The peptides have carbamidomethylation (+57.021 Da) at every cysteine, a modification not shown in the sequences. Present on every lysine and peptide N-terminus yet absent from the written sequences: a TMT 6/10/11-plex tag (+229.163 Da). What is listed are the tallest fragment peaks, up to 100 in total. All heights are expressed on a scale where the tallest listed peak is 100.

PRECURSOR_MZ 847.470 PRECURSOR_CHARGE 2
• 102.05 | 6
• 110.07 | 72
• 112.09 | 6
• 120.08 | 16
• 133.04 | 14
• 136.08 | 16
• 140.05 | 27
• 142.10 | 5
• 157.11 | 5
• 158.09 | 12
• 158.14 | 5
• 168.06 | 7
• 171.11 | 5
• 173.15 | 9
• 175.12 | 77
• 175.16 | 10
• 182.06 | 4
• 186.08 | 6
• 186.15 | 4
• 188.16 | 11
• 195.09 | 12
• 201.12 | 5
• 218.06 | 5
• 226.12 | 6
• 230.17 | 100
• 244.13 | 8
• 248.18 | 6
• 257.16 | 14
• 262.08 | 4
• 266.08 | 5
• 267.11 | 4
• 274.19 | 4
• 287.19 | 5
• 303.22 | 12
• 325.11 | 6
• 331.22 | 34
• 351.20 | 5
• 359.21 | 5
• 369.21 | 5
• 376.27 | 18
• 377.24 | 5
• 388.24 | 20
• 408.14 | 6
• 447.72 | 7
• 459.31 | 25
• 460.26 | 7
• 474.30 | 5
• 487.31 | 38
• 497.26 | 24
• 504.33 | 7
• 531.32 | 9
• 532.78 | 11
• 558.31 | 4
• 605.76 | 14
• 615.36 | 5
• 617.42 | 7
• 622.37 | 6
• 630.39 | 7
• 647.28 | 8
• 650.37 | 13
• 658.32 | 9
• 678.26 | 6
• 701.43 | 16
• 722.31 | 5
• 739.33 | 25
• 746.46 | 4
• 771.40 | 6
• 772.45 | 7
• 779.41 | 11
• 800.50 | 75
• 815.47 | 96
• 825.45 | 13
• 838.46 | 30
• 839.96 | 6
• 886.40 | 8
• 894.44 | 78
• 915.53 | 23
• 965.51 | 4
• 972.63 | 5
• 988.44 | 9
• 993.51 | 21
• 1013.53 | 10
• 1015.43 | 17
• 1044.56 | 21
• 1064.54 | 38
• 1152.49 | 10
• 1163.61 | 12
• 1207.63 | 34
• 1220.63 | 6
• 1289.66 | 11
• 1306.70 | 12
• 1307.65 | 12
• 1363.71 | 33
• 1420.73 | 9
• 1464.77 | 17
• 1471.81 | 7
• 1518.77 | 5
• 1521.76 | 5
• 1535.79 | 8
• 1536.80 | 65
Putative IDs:
1) TGVYEDVAVGSIVR 0.99
Mods: only the fixed ones
Matched intensity: 56%
Backbone bonds with an ion: 13 of 13
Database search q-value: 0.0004
Observed mass: 1692.925 Da
Order taken from the database: none
Peak assignments:
| m/z | ion |
|---|---|
| 175.12 | y1 |
| 274.19 | y2 |
| 474.30 | y4 |
| 531.32 | y5 |
| 630.39 | y6 |
| 701.43 | y7 |
| 800.50 | y8 |
| 915.53 | y9 |
| 1044.56 | y10 |
| 1207.63 | y11 |
| 1306.70 | y12 |
| 1363.71 | y13 |
| 331.22 | b1 |
| 388.24 | b2 |
| 487.31 | b3 |
| 650.37 | b4 |
| 779.41 | b5 |
| 894.44 | b6 |
| 993.51 | b7 |
| 1064.54 | b8 |
| 1163.61 | b9 |
| 1220.63 | b10 |
| 1307.65 | b11 |
| 1420.73 | b12 |
| 157.11 | y1-H2O |
| 158.09 | y1-NH3 |
| 257.16 | y2-NH3 |
| 1289.66 | b11-H2O |
| 303.22 | a1 |
| 459.31 | a3 |
| 622.37 | a4 |
| 965.51 | a7 |
| 838.46 | precursor-H2O(2+) |
| 171.11 | int VA |
| 201.12 | int SI |
| 226.12 | int VGS-H2O |
| 244.13 | int VGS |
| 408.14 | int YED |
| 102.05 | E immonium |
| 112.09 | R-NH3 immonium |
| 136.08 | Y immonium |
| 230.17 | cleaved tag |

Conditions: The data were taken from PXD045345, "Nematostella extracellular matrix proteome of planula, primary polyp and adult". Sample source (organism): Nematostella vectensis. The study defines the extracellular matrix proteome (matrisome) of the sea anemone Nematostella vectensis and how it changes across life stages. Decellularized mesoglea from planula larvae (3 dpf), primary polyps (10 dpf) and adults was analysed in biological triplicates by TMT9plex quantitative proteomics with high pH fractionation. The sample: material: decellularized mesoglea (extracellular matrix). The digesting enzyme was trypsin. Spectra from Q Exactive.